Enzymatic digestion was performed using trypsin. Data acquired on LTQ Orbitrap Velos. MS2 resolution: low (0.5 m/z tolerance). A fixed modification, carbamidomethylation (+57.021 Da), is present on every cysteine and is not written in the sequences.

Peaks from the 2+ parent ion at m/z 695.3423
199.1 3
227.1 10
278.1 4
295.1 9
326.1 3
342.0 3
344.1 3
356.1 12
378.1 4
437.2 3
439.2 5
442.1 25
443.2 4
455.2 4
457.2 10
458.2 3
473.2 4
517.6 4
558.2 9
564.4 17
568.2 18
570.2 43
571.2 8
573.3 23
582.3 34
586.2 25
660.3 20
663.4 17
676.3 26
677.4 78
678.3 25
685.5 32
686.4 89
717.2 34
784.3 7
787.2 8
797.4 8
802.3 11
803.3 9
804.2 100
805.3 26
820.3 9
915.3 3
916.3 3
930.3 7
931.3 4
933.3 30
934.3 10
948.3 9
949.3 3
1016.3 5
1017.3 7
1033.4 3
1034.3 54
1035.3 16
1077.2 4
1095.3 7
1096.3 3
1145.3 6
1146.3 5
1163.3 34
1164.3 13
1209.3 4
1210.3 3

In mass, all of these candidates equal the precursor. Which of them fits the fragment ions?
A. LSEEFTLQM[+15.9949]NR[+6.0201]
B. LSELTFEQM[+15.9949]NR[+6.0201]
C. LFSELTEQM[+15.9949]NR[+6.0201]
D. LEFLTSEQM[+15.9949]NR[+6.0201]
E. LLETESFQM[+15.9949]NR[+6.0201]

Final answer: E, LLETESFQM[+15.9949]NR[+6.0201]. In terms of matched b and y ions, the counts are 10 for A, 8 for B, 8 for C, 7 for D and 18 for E.

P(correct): 99%
Peaks accounted for:
199.1: a2+
227.1: b2+
278.1: y2-NH3+
295.1: y2+
356.1: b3+
439.2: b4-H2O+
442.1: y3+
443.2: y3+ isotope
457.2: b4+
458.2: b4+ isotope
517.6: y8++
558.2: a5+
568.2: b5-H2O+
570.2: y4+
571.2: y4+ isotope
573.3: y9-H2O++
582.3: y9++
586.2: b5+
686.4: prec-H2O++
717.2: y5+
787.2: y6-NH3+
802.3: b7-H2O+
804.2: y6+
805.3: y6+ isotope
820.3: b7+
915.3: y7-H2O+
930.3: b8-H2O+
933.3: y7+
934.3: y7+ isotope
948.3: b8+
949.3: b8+ isotope
1016.3: y8-H2O+
1017.3: y8-NH3+
1034.3: y8+
1035.3: y8+ isotope
1095.3: b9+
1096.3: b9+ isotope
1145.3: y9-H2O+
1163.3: y9+
1164.3: y9+ isotope
1209.3: b10+
1210.3: b10+ isotope